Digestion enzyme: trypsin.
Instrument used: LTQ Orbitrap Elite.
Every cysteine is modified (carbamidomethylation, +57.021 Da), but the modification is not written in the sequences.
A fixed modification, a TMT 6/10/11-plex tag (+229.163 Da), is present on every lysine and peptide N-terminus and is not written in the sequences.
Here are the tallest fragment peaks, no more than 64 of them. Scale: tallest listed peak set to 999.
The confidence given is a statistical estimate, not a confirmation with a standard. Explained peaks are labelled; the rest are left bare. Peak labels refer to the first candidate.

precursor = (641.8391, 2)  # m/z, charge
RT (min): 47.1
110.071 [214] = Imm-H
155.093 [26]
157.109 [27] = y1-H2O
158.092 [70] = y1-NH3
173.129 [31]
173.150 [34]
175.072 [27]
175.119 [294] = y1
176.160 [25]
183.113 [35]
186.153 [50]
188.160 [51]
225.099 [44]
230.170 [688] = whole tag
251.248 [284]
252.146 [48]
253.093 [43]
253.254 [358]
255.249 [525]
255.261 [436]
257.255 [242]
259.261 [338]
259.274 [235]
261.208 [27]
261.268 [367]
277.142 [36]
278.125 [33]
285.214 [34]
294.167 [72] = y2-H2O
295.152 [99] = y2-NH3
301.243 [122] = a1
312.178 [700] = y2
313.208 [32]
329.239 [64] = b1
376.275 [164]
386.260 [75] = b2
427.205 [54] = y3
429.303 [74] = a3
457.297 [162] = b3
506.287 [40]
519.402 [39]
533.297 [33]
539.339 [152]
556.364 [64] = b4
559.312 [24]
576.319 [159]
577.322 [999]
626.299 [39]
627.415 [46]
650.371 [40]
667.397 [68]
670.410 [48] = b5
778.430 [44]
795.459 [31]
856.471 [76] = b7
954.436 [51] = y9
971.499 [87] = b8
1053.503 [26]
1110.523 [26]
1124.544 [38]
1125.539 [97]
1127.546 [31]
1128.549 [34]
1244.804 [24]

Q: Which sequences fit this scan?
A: VGAVNADDHR, firm

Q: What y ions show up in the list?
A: y1, y2, y3 and y9.